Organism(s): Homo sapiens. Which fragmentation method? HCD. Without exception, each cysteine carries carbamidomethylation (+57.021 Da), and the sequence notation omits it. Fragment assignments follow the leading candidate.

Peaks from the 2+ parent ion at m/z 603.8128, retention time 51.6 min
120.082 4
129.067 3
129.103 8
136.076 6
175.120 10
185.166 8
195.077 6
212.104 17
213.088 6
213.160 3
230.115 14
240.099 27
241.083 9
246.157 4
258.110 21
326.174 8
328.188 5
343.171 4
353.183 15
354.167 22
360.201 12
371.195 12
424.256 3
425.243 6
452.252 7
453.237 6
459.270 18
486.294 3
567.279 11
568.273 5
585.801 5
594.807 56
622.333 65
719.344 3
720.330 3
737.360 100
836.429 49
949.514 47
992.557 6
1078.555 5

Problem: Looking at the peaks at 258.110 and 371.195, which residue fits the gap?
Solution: The difference is 113.085, which corresponds to leucine or isoleucine (L/I), residue mass 113.084.

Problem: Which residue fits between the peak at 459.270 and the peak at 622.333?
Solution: With a residue mass of 163.063, tyrosine (Y) matches the gap of 163.063.

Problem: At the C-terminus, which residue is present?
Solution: R, arginine.

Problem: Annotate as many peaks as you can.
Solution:
immonium Y	136.076
y1	175.120
internal LV-CO	185.166
internal LV	213.160
a2	230.115
b2-H2O	240.099
b2-NH3	241.083
y2	246.157
b2	258.110
internal LVD	328.188
y3-NH3	343.171
b3-H2O	353.183
b3-NH3	354.167
y3	360.201
b3	371.195
b4-H2O	452.252
b4-NH3	453.237
y4	459.270
b5-H2O	567.279
parent-H2O++	594.807
y5	622.333
y6-H2O	719.344
y6-NH3	720.330
y6	737.360
y7	836.429
y8	949.514
y9	1078.555

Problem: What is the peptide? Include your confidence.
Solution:
- QELVDYVNAR [99%]

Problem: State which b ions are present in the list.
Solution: b2 and b3.

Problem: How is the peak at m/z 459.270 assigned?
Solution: m/z 459.270 is identified as y4, representing the last 4 residues (VNAR), charge 1+.